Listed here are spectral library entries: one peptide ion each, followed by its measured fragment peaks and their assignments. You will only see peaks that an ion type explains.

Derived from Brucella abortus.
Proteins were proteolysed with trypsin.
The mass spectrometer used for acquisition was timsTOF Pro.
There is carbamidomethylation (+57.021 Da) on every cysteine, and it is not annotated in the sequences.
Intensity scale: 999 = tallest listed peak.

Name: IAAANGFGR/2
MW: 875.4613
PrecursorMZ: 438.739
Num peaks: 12
256.168 40 b3
362.177 27 y3-NH3
379.210 58 y3
390.179 19 internal-ANGF
436.232 153 y4
533.246 64 y5-NH3
550.273 309 y5
604.288 64 y6-NH3
621.310 542 y6
675.324 79 y7-NH3
692.349 999 y7
763.386 713 y8
Reliability: 99%

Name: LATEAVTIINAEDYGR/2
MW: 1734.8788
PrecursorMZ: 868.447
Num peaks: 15
395.202 371 y3
468.245 95 b5-H2O
486.257 131 b5
510.231 73 y4
585.327 834 b6
661.343 165 y12^2+
668.362 109 b7-H2O
686.376 103 b7
710.307 117 y6
781.452 589 b8-H2O
799.459 190 b8
920.423 190 y8-NH3
937.441 999 y8
1151.573 656 y10
1321.662 78 y12
Reliability: 99%

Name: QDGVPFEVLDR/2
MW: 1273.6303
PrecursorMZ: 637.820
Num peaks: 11
227.065 43 b2-NH3
301.112 62 b3
372.187 155 a4
382.172 235 b4-H2O
400.186 71 b4
502.300 141 y4
628.818 307 parent-H2O^2+
631.342 129 y5
875.463 999 y7
1031.555 53 y9
1146.583 51 y10
Reliability: 99%

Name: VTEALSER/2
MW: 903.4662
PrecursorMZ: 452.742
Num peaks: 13
287.136 27 y2-NH3
302.135 17 internal-TEA
304.164 44 y2
312.156 20 b3-H2O
374.172 38 y3-NH3
391.194 181 y3
487.247 14 y4-NH3
504.278 246 y4
575.315 726 y5
686.350 83 y6-H2O
704.357 999 y6
787.398 43 y7-H2O
805.406 546 y7
Reliability: 99%